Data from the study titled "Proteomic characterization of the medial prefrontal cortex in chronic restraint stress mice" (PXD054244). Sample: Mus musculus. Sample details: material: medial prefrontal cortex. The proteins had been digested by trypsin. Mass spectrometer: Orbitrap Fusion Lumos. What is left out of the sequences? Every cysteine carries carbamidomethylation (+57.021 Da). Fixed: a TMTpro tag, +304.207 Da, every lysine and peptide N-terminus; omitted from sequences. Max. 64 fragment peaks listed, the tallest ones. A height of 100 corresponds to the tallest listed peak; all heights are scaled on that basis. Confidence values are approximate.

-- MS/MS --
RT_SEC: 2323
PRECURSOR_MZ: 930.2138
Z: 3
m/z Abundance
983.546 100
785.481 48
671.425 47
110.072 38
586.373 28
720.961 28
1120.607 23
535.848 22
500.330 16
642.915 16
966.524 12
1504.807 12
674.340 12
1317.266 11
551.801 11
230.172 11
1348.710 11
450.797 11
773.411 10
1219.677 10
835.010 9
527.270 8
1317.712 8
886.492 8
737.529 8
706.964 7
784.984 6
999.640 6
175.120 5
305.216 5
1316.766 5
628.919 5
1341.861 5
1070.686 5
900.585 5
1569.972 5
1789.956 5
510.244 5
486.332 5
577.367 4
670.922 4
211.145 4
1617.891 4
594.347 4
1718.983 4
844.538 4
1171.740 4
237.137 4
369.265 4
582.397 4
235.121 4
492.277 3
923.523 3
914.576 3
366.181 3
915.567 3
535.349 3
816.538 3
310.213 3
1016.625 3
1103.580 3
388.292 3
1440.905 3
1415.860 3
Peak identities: 175.120 (y1), 527.270 (y4), 674.340 (y5), 773.411 (y6), 886.492 (y7), 983.546 (y8), 492.277 (y8²⁺), 1120.607 (y9), 1219.677 (y10), 1348.710 (y11), 1504.807 (y13), 1617.891 (y14), 369.265 (b1²⁺), 900.585 (b2), 450.797 (b2²⁺), 500.330 (b3²⁺), 1070.686 (b4), 535.848 (b4²⁺), 1171.740 (b5), 586.373 (b5²⁺), 642.915 (b6²⁺), 671.425 (b7²⁺), 1440.905 (b8), 720.961 (b8²⁺), 1569.972 (b9), 785.481 (b9²⁺), 835.010 (b10²⁺), 510.244 (y4-NH3), 966.524 (y8-NH3), 1103.580 (y9-NH3), 551.801 (y9-H2O²⁺), 577.367 (b5-H2O²⁺), 211.145 (internal-PL), 235.121 (internal-HP), 237.137 (internal-VH), 310.213 (internal-PLV), 366.181 (internal-EVH), 110.072 (imm. H), 305.216 (cleaved tag)
Peptide: KYVATLGVEVHPLVFHTNR (high, 99%)
Monoisotopic mass: 2787.6045 Da; Precursor mass error: +5.4 ppm; Cleavages seen: 16 of 18; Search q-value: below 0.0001; Taxon: Mus musculus